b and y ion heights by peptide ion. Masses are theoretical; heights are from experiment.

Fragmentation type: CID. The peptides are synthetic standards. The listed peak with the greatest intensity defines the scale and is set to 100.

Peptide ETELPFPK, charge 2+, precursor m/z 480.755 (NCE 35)
147.113 1 y1
231.098 1 b2
244.166 18 y2
301.189 1 y5^2+
360.140 1 b3
365.710 2 y6^2+
391.234 6 y3
416.234 1 y7^2+
473.224 1 b4
488.287 100 y4
570.277 1 b5
601.371 7 y5
717.345 1 b6
730.413 4 y6
814.398 1 b7
831.461 1 y7

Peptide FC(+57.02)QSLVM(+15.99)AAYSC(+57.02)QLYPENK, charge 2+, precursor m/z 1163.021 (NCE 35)
390.198 1 y3
436.165 2 b3
487.251 100 y4
523.197 1 b4
636.281 3 b5
650.314 26 y5
651.295 9 y10^2+
722.332 1 y12^2+
735.349 6 b6
763.398 7 y6
845.384 1 y14^2+
882.385 4 b7
891.457 5 y7
945.442 1 y16^2+
953.422 7 b8
1009.471 5 y17^2+
1024.459 15 b9
1051.488 11 y8
1089.487 1 y18^2+
1138.520 35 y9
1187.522 9 b10
1274.554 5 b11
1301.583 38 y10
1372.620 20 y11
1434.585 1 b12
1443.657 17 y12
1562.644 4 b13
1590.693 23 y13
1675.728 16 b14
1689.761 11 y14
1802.845 3 y15
1838.791 58 b15
1889.877 2 y16
1935.844 1 b16

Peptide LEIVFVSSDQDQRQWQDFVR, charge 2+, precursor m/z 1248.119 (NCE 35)
356.218 2 b3
421.256 69 y3
455.286 3 b4
536.283 12 y4
602.355 9 b5
664.341 9 y5
689.337 3 y10^2+
701.423 10 b6
753.366 100 y11^2+
759.383 2 b13^2+
788.455 5 b7
810.879 8 y12^2+
823.413 1 b14^2+
850.421 21 y6
854.395 4 y13^2+
875.487 2 b8
947.446 5 y15^2+
978.479 21 y7
980.482 4 b16^2+
990.514 9 b9
1037.995 2 b17^2+
1070.514 14 y17^2+
1118.573 15 b10
1134.580 4 y8
1191.577 3 y19^2+
1233.600 15 b11
1262.639 58 y9
1361.658 6 b12
1377.666 3 y10
1505.724 18 y11
1517.759 11 b13
1620.751 5 y12
1645.818 6 b14
1707.783 1 y13
1794.815 1 y14
1831.897 4 b15
1893.884 1 y15
1959.956 6 b16

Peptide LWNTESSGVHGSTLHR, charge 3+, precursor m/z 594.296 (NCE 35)
175.119 1 y1
213.135 1 y3^2+
300.171 16 b2
307.174 1 y5^2+
312.178 1 y2
335.685 1 y6^2+
404.215 1 y7^2+
414.214 2 b3
425.262 1 y3
453.749 1 y8^2+
482.260 3 y9^2+
515.261 2 b4
525.776 3 y10^2+
569.292 12 y11^2+
613.342 1 y5
628.289 1 b12^2+
633.813 9 y12^2+
644.304 2 b5
670.363 1 y6
678.813 1 b13^2+
684.337 17 y13^2+
731.336 1 b6
735.355 1 b14^2+
741.358 100 y14^2+
803.884 1 b15^2+
807.422 1 y7
818.368 3 b7
875.389 1 b8
906.490 1 y8
963.512 1 y9
974.458 1 b9
1050.544 1 y10
1111.517 1 b10
1266.619 1 y12

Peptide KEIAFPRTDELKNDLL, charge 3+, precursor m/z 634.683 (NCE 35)
186.118 1 b3^2+
245.186 1 y2
258.145 2 b2
295.171 1 b5^2+
358.221 1 y6^2+
360.213 1 y3
371.229 2 b3
421.748 1 b7^2+
422.742 1 y7^2+
442.266 2 b4
472.272 2 b8^2+
474.256 1 y4
480.256 1 y8^2+
529.785 10 b9^2+
530.780 1 y9^2+
589.334 3 b5
594.306 8 b10^2+
602.351 3 y5
650.848 10 b11^2+
657.357 10 y11^2+
686.387 1 b6
714.896 5 b12^2+
715.435 9 y6
730.891 12 y12^2+
766.409 29 y13^2+
771.917 6 b13^2+
822.951 68 y14^2+
829.431 11 b14^2+
842.488 1 b7
844.477 5 y7
885.973 3 b15^2+
887.473 100 y15^2+
943.536 1 b8
959.504 1 y8
1058.563 1 b9
1060.552 1 y9
1187.605 1 b10
1216.653 1 y10
1300.690 2 b11
1313.706 1 y11
1460.774 1 y12
1531.812 1 y13
1542.828 1 b13

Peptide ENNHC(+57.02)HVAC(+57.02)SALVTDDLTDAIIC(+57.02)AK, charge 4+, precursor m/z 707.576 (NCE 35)
218.150 1 y2
244.093 2 b2
248.101 1 b4^2+
328.116 1 b5^2+
358.136 1 b3
374.812 2 b9^3+
378.181 39 y3
395.710 2 y7^2+
396.646 1 b6^2+
427.501 2 b11^3+
446.180 9 b7^2+
446.234 9 y8^2+
465.196 1 b12^3+
481.698 3 b8^2+
491.265 80 y4
495.195 3 b4
498.219 3 b13^3+
531.901 8 b14^3+
560.289 2 y10^2+
561.714 4 b9^2+
570.244 4 b15^3+
604.349 53 y5
605.230 41 b10^2+
608.586 24 b16^3+
617.803 6 y11^2+
640.748 23 b11^2+
646.281 40 b17^3+
655.225 2 b5
668.327 7 y12^2+
675.386 37 y6
679.963 100 b18^3+
697.290 29 b12^2+
718.306 19 b19^3+
741.985 87 b20^3+
746.825 83 b13^2+
790.413 50 y7
792.284 9 b6
797.348 12 b14^2+
809.921 3 y15^2+
817.374 1 b22^3+
853.438 3 y16^2+
854.862 7 b15^2+
862.070 3 y23^3+
870.718 18 b23^3+
891.353 45 b7
891.460 45 y8
900.084 3 y24^3+
912.375 93 b16^2+
962.390 4 b8
968.917 41 b17^2+
968.971 41 y18^2+
1004.544 4 y9
1018.506 3 y19^2+
1019.441 5 b18^2+
1087.035 1 y20^2+
1112.473 57 b20^2+
1119.571 6 y10
1122.420 1 b9
1169.015 38 b21^2+
1234.598 1 y11
1235.580 1 y22^2+
1280.490 1 b11
1305.573 1 b23^2+
1335.646 1 y12
1492.642 1 b13

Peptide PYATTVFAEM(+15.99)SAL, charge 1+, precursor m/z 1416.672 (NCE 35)
433.208 7 b4
437.206 1 y4
534.256 5 b5
566.249 4 y5
633.324 22 b6
637.286 4 y6
780.393 25 b7
784.355 33 y7
851.430 19 b8
883.423 12 y8
980.472 61 b9
984.471 9 y9
1085.518 10 y10
1127.508 47 b10
1156.555 7 y11
1214.540 52 b11
1285.577 100 b12
1319.619 1 y12

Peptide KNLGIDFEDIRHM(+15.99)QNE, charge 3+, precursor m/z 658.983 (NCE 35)
207.129 1 b4^2+
243.145 1 b2
262.103 2 y2
321.184 1 b6^2+
356.229 2 b3
390.162 3 y3
413.251 1 b4
415.682 1 y6^2+
459.240 1 b8^2+
472.224 28 y7^2+
526.335 2 b5
529.738 5 y8^2+
537.197 4 y4
573.295 1 b10^2+
594.259 4 y9^2+
641.362 13 b6
651.346 3 b11^2+
667.793 10 y10^2+
674.256 3 y5
719.875 11 b12^2+
725.307 7 y11^2+
781.849 4 y12^2+
788.430 1 b7
793.393 11 b13^2+
810.360 30 y13^2+
830.357 3 y6
857.422 9 b14^2+
866.902 31 y14^2+
914.444 9 b15^2+
917.473 3 b8
923.923 100 y15^2+
943.441 2 y7
1032.500 15 b9
1058.468 2 y8
1145.584 1 b10
1187.511 1 y9
1301.685 1 b11
1334.579 1 y10
1438.744 1 b12
1449.606 1 y11
1562.690 1 y12
1585.779 1 b13
1619.712 1 y13

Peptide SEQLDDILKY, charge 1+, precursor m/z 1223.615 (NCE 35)
345.140 3 b3
423.260 11 y3
458.225 18 b4
536.344 17 y4
573.251 25 b5
651.371 35 y5
688.278 45 b6
766.398 30 y6
801.362 100 b7
879.482 16 y7
914.447 76 b8
1007.541 17 y8
1042.542 10 b9
1136.583 1 y9

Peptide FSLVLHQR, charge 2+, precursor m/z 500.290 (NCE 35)
175.119 4 y1
235.108 8 b2
277.164 4 y4^2+
303.178 28 y2
326.698 7 y5^2+
348.192 15 b3
349.205 1 b6^2+
383.240 48 y6^2+
413.235 3 b7^2+
426.756 29 y7^2+
440.236 66 y3
447.260 17 b4
553.320 100 y4
560.344 6 b5
652.389 54 y5
697.403 17 b6
765.473 23 y6
825.462 7 b7
852.505 4 y7

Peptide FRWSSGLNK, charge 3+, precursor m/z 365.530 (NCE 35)
131.081 2 y2^2+
147.113 4 y1
152.592 1 b2^2+
187.624 3 y3^2+
216.134 14 y4^2+
245.632 6 b3^2+
259.650 30 y5^2+
261.156 14 y2
289.148 29 b4^2+
303.166 4 y6^2+
304.177 11 b2
332.664 37 b5^2+
374.240 18 y3
396.206 13 y7^2+
417.716 4 b7^2+
431.261 100 y4
474.257 36 y8^2+
474.738 22 b8^2+
490.256 12 b3
518.293 48 y5
577.288 19 b4
605.325 3 y6
664.320 8 b5
721.342 3 b6
791.405 1 y7
834.426 1 b7